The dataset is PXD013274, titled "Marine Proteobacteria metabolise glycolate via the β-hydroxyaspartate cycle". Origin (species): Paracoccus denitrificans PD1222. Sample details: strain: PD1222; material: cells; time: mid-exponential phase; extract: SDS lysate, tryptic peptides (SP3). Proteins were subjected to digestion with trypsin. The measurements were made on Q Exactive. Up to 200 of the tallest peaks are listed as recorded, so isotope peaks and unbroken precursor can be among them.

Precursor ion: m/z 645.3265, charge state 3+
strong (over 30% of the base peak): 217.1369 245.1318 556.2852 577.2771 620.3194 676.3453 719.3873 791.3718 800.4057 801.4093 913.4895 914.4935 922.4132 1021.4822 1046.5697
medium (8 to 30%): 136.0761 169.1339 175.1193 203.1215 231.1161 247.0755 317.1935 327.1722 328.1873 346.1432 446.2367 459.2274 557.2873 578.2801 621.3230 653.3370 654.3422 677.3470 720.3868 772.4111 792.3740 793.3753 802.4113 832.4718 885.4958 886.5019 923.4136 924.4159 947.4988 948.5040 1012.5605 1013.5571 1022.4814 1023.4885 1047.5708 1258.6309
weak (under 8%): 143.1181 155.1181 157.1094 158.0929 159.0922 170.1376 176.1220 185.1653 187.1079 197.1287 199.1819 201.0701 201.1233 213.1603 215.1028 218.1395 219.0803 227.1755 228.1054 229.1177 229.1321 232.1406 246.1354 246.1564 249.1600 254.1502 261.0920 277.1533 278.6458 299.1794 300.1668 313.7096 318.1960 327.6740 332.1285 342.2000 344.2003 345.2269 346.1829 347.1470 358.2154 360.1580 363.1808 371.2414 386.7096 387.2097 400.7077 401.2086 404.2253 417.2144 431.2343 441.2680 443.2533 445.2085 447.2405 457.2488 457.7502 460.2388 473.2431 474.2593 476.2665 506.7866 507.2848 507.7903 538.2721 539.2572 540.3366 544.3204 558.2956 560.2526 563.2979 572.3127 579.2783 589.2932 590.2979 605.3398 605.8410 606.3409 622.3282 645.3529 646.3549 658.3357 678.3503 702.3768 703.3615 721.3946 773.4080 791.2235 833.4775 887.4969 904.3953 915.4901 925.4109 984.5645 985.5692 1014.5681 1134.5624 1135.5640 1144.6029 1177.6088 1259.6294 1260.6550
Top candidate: RGQVDPFIVMDVMEAAR - high, 99%
Modifications: none
Intensity explained: 71%
Bond coverage: 12 of 16
Protein's organism: Paracoccus denitrificans
Measured neutral mass: 1932.958 Da
Residues the ladder does not order: R1-D5
Explained peaks: y1 (175.1193); y2 (246.1564); y3 (317.1935); y4 (446.2367); y5 (577.2771); y6 (676.3453); y7 (791.3718); y8 (922.4132); y9 (1021.4822); y10 (1134.5624); b5 (556.2852); b5^2+ (278.6458); b6 (653.3370); b6^2+ (327.1722); b7 (800.4057); b7^2+ (400.7077); b8 (913.4895); b8^2+ (457.2488); b9 (1012.5605); b9^2+ (506.7866); b11 (1258.6309); y1-H2O (157.1094); y1-NH3 (158.0929); y2-NH3 (229.1321); y3-NH3 (300.1668); y5-NH3 (560.2526); y6-H2O (658.3357); y8-H2O (904.3953); b5-H2O (538.2721); b5-NH3 (539.2572); b10-H2O^2+ (563.2979); a7 (772.4111); a8 (885.4958); a9 (984.5645); int IV-CO (185.1653); int VD-CO (187.1079); int VM-CO (203.1215); int IV (213.1603); int VD (215.1028); int MD-CO (219.0803); int VM (231.1161); int MD (247.0755); int ME (261.0920); int MEA (332.1285); int VMD (346.1432); int PFI (358.2154); int DPF (360.1580); int VMDV (445.2085); int DPFI (473.2431); y1 iso1 (176.1220); y3 iso1 (318.1960); b6^2+ iso1 (327.6740); int VMD iso1 (347.1470); b7^2+ iso1 (401.2086); y4 iso1 (447.2405); b8^2+ iso1 (457.7502); b9^2+ iso1 (507.2848); b9^2+ iso2 (507.7903); b5 iso1 (557.2873); b5 iso2 (558.2956); y5 iso1 (578.2801); y5 iso2 (579.2783); b6 iso1 (654.3422); y6 iso1 (677.3470); y6 iso2 (678.3503); a7 iso1 (773.4080); y7 iso1 (792.3740); y7 iso2 (793.3753); b7 iso1 (801.4093); b7 iso2 (802.4113); a8 iso1 (886.5019); b8 iso1 (914.4935); b8 iso2 (915.4901); y8 iso1 (923.4136); y8 iso2 (924.4159); y8 iso3 (925.4109); a9 iso1 (985.5692); b9 iso1 (1013.5571); b9 iso2 (1014.5681); y9 iso1 (1022.4814); y9 iso2 (1023.4885); y10 iso1 (1135.5640); b11 iso1 (1259.6294)
Likely co-fragmented peptide: LMVDLVGSLMGR (2+, m/z 645.85): y2 (232.1406); b2 (245.1318); b3 (344.2003); y3 (363.1808); b4 (459.2274); y4 (476.2665); b5 (572.3127); y6 (620.3194); y7 (719.3873); y8 (832.4718); y9 (947.4988); y10 (1046.5697); y11 (1177.6088)